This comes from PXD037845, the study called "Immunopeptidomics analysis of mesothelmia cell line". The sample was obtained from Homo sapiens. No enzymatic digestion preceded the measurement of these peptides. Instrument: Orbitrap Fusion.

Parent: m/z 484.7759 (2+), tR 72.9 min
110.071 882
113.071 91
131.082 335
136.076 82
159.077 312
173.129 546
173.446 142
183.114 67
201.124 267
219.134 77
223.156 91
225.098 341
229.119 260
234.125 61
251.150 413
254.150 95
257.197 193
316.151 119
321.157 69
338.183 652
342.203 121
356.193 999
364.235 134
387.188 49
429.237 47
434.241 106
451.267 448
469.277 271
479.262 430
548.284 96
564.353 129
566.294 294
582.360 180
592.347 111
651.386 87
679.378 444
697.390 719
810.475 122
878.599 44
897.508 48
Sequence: ASIDILHSI
Certainty: 99%
Mods: none | Molecular formula: C43H73N11O14 | Precursor mass error: +3.5 ppm | Share of listed intensity explained: 80% | Source protein: 26S proteasome non-ATPase regulatory subunit 11 (PSMD11, O00231) | Location: 22-30 | Neutral mass: 967.537 Da
Ion assignments:
110.071 882 imm H
113.071 91 none
131.082 335 a2
136.076 82 none
159.077 312 b2
173.129 546 none
173.446 142 none
183.114 67 none
201.124 267 y2-18
219.134 77 y2
223.156 91 internal-LH-28
225.098 341 internal-HS
229.119 260 internal-ID
234.125 61 none
251.150 413 internal-LH
254.150 95 b3-18
257.197 193 none
316.151 119 internal-SID
321.157 69 none
338.183 652 y3-18
342.203 121 internal-IDI
356.193 999 y3
364.235 134 internal-ILH
387.188 49 b4
429.237 47 internal-SIDI
434.241 106 none
451.267 448 y4-18
469.277 271 y4
479.262 430 internal-DILH
548.284 96 none
564.353 129 y5-18
566.294 294 none
582.360 180 y5
592.347 111 none
651.386 87 none
679.378 444 y6-18
697.390 719 y6
810.475 122 y7
878.599 44 none
897.508 48 y8